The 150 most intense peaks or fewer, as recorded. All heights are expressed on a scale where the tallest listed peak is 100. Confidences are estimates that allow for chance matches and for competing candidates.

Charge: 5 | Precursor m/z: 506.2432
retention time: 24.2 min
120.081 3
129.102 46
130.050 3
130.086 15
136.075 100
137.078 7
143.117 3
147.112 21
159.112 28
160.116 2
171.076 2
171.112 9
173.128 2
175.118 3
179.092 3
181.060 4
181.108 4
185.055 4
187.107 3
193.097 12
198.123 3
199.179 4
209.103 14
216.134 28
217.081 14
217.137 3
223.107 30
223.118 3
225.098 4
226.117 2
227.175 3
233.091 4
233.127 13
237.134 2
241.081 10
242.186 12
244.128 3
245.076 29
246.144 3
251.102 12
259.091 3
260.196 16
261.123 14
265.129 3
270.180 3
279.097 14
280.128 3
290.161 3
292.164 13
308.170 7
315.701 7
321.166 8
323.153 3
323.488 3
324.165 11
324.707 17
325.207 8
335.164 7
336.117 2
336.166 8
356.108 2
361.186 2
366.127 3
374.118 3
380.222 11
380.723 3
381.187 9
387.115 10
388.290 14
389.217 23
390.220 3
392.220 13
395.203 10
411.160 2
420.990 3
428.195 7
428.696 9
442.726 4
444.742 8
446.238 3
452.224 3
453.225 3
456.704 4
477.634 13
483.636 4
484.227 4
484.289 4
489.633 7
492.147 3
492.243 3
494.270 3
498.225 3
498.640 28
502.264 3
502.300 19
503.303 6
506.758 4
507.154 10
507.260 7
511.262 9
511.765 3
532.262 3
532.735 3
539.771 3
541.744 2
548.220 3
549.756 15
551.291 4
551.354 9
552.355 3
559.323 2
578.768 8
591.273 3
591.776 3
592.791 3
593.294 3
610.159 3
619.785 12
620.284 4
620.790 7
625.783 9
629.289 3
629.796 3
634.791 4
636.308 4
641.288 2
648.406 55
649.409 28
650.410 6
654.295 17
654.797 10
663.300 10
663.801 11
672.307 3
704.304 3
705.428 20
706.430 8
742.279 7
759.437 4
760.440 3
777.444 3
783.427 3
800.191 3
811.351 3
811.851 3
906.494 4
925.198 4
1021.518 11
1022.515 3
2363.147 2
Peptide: SVHAVH[+57.0215]SHADGTSYDEEPYKIK
ID confidence: very low
Close rivals: SVHAVHSH[+57.0215]ADGTSYDEEPYKIK, very low; SVH[+57.0215]AVHSHADGTSYDEEPYKIK, very low; [+57.0215]-SVHAVHSHADGTSYDEEPYKIK, very low
The doubt is over which residue is modified.
Peak labels (top candidate): 147.112 (y1), 260.196 (y2), 388.290 (y3), 551.354 (y4), 648.406 (y5), 324.707 (y5^2), 777.444 (y6), 906.494 (y7), 1021.518 (y8), 511.262 (y8^2), 592.791 (y9^2), 636.308 (y10^2), 187.107 (b2), 324.165 (b3), 395.203 (b4), 494.270 (b5), 492.243 (b9^2), 549.756 (b10^2), 672.307 (b13^2), 811.351 (b15^2), 129.102 (y1-18), 130.086 (y1-17), 242.186 (y2-18), 759.437 (y6-18), 380.222 (y6-18^2), 444.742 (y7-18^2), 619.785 (b12-18^2), 663.300 (b13-18^2), 159.112 (a2), 308.170 (int VHA), 356.108 (int DEE-18), 366.127 (int SYD), 374.118 (int DEE), 381.187 (int VH[+57.0215]S), 389.217 (int PYK), 411.160 (int SHAD), 452.224 (int AVH[+57.0215]S), 502.300 (int PYKI), 136.075 (imm. Y), 137.078 (imm. Y iso1), 160.116 (a2 iso1), 325.207 (y5^2 iso1), 380.723 (y6-18^2 iso1), 390.220 (int PYK iso1), 503.303 (int PYKI iso1), 511.765 (y8^2 iso1), 552.355 (y4 iso1), 593.294 (y9^2 iso1), 620.284 (b12-18^2 iso1), 649.409 (y5 iso1), 650.410 (y5 iso2), 663.801 (b13-18^2 iso1), 760.440 (y6-18 iso1), 811.851 (b15^2 iso1), 1022.515 (y8 iso1)

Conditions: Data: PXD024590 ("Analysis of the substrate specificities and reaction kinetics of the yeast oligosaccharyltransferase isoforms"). Organism(s): Saccharomyces cerevisiae. Sample conditions: strain: BY4742 derivative; material: purified oligosaccharyltransferase complex; genotype: OST3 complex only (ost6 deletion, OST3 overexpression, OST4-1D4 tag); extract: tryptic peptides, EndoH deglycosylated. For digestion, trypsin was used. Fragmentation by HCD; spectra measured on Q Exactive.